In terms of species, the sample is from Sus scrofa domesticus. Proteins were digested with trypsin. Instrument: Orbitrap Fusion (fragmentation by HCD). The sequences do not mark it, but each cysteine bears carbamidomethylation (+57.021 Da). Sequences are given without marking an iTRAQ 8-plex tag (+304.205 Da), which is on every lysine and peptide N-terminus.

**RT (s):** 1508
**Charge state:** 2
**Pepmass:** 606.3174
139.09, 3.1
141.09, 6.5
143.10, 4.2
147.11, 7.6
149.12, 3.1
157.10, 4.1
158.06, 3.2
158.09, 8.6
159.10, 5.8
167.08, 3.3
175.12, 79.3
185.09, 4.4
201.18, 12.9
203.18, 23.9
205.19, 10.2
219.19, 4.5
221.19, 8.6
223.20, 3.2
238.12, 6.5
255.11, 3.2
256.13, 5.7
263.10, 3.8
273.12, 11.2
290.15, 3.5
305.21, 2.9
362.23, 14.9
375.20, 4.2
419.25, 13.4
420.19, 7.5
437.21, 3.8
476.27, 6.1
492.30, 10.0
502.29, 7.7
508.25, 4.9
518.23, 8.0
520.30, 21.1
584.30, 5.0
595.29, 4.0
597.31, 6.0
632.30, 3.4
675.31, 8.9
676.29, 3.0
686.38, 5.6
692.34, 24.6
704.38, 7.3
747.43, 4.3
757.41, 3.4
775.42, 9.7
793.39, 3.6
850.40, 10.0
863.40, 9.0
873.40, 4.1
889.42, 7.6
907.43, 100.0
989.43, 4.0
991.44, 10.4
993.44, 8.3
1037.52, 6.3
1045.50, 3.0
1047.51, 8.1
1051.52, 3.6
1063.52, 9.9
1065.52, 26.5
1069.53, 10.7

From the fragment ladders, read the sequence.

For the precursor at m/z 606.3174 in charge state 2+, the neutral mass is 1210.620 Da.

Series: y; read from: C-terminus; start: water plus a proton (19.018):
y1 175.12: +156.10 = R
y2 290.15: +115.03 = D
y3 437.21: +147.06 = F
y4 508.25: +71.04 = A
y5 595.29: +87.04 = S
y6 692.34: +97.05 = P
y7 793.39: +101.05 = T
y8 850.40: +57.01 = G
From the last y ion to the intact peptide (MH+): 361.23 = G with the terminal +304.21

b series | from N-terminus | start H+ (1.007):
b1 362.23: +361.22 = G with the terminal +304.21
b2 419.25: +57.02 = G
b3 520.30: +101.05 = T
b5 704.38: +184.08 = a gap that could be P + S
b6 775.42: +71.04 = A
b8 1037.52: +262.10 = a gap that could be D + F, or M + M
What remains between the final b ion and the whole peptide (MH+, less water)? 156.10 = R

matched_peptide = GGTPSAFDR; calculated_mass = 1210.625 Da.

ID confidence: 99%
Labelled peaks: int. PS-CO 157.10, y1-NH3 158.09, int. PS-H2O 167.08, y1 175.12, int. PS 185.09, int. GTP-H2O 238.12, int. GTP 256.13, int. FD 263.10, y2-NH3 273.12, y2 290.15, b1 362.23, b2 419.25, y3-NH3 420.19, y3 437.21, a3 492.30, b3-H2O 502.29, y4 508.25, int. PSAFD 518.23, b3 520.30, y5 595.29, precursor-H2O++ 597.31, y6-NH3 675.31, b5-H2O 686.38, y6 692.34, b5 704.38, a6 747.43, b6-H2O 757.41, b6 775.42, y7 793.39, y8 850.40, b8 1037.52